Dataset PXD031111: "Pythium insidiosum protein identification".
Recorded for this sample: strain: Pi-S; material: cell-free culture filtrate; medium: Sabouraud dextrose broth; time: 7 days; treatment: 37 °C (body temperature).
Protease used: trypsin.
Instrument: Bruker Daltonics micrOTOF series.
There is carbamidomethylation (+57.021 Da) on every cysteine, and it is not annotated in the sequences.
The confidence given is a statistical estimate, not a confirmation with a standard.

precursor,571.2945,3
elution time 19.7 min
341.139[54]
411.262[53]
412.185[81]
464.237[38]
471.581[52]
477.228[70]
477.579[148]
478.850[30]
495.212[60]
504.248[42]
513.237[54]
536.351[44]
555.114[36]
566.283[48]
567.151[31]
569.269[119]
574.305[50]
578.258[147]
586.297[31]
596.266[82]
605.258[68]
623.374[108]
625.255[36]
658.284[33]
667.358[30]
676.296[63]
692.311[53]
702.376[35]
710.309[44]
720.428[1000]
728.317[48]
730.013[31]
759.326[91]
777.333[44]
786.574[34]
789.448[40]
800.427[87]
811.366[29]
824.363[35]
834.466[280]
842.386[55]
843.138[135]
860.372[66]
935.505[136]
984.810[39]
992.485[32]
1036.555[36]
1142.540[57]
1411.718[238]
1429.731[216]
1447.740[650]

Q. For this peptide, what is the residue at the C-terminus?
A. Lysine, i.e. K.

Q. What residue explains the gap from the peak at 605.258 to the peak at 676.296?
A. The gap is 71.038, which matches alanine (A), residue mass 71.037.

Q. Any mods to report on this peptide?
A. None.

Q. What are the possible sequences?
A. YTPQDATTNPSLLYK
Certainty: 0.99

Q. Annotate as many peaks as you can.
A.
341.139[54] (n/a)
411.262[53] (internal PSLL)
412.185[81] (internal PQDA)
464.237[38] (n/a)
471.581[52] (n/a)
477.228[70] (n/a)
477.579[148] (n/a)
478.850[30] (n/a)
495.212[60] (n/a)
504.248[42] (n/a)
513.237[54] (n/a)
536.351[44] (y4)
555.114[36] (n/a)
566.283[48] (n/a)
567.151[31] (n/a)
569.269[119] (n/a)
574.305[50] (n/a)
578.258[147] (n/a)
586.297[31] (n/a)
596.266[82] (n/a)
605.258[68] (b5)
623.374[108] (y5)
625.255[36] (n/a)
658.284[33] (b6-H2O)
667.358[30] (n/a)
676.296[63] (b6)
692.311[53] (n/a)
702.376[35] (n/a)
710.309[44] (n/a)
720.428[1000] (y6)
728.317[48] (n/a)
730.013[31] (n/a)
759.326[91] (b7-H2O)
777.333[44] (b7)
786.574[34] (n/a)
789.448[40] (n/a)
800.427[87] (n/a)
811.366[29] (n/a)
824.363[35] (n/a)
834.466[280] (y7)
842.386[55] (n/a)
843.138[135] (n/a)
860.372[66] (b8-H2O)
935.505[136] (y8)
984.810[39] (n/a)
992.485[32] (n/a)
1036.555[36] (y9)
1142.540[57] (n/a)
1411.718[238] (n/a)
1429.731[216] (y13-H2O)
1447.740[650] (y13)